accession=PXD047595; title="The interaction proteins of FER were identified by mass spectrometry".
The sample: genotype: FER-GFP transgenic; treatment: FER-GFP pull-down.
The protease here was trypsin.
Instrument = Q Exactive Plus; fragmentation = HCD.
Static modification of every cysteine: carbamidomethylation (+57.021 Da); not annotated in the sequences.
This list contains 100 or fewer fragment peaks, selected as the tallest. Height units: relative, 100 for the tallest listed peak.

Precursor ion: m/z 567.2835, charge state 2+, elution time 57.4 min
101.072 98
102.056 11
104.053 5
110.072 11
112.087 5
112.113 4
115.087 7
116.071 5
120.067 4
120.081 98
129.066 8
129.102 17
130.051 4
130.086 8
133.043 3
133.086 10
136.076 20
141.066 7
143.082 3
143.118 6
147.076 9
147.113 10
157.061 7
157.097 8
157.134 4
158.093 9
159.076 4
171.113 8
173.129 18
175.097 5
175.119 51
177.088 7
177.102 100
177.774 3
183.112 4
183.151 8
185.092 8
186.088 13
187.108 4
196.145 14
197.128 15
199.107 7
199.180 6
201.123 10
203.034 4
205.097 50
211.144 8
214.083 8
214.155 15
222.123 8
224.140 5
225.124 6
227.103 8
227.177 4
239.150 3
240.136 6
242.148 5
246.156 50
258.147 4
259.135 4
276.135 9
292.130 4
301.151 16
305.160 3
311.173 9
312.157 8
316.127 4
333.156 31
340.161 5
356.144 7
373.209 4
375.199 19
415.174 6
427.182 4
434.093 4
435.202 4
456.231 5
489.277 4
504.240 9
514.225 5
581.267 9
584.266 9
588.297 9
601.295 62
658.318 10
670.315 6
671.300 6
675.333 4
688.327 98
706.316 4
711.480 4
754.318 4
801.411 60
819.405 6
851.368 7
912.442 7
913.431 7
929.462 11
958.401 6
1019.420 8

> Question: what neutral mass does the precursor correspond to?
1132.552 Da, calculated as (m/z − 1.00728) × 2.

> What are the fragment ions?
y1+ 175.119 | y2+ 246.156 | y3+ 375.199 | y4+ 504.240 | y5+ 601.295 | y5++ 301.151 | y6+ 688.327 | y7+ 801.411 | y8+ 929.462 | b2+ 205.097 | b3+ 333.156 | y1-NH3+ 158.093 | y5-NH3+ 584.266 | y6-H2O+ 670.315 | y6-NH3+ 671.300 | y8-NH3+ 912.442 | y8-H2O++ 456.231 | b3-NH3+ 316.127 | a2+ 177.102 | a3+ 305.160 | int. SP-CO 157.097 | int. IS-CO 173.129 | int. IS-H2O 183.112 | int. SP 185.092 | int. PE-CO 199.107 | int. IS 201.123 | int. QI-CO 214.155 | int. PE 227.103 | int. QI 242.148 | int. FQ 276.135 | int. PEE 356.144 | int. PEEA 427.182 | immonium Q 101.072 | immonium E 102.056 | immonium R-NH3 112.087 | immonium F 120.081

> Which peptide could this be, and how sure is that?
{"GFQISPEEAR": "99%"}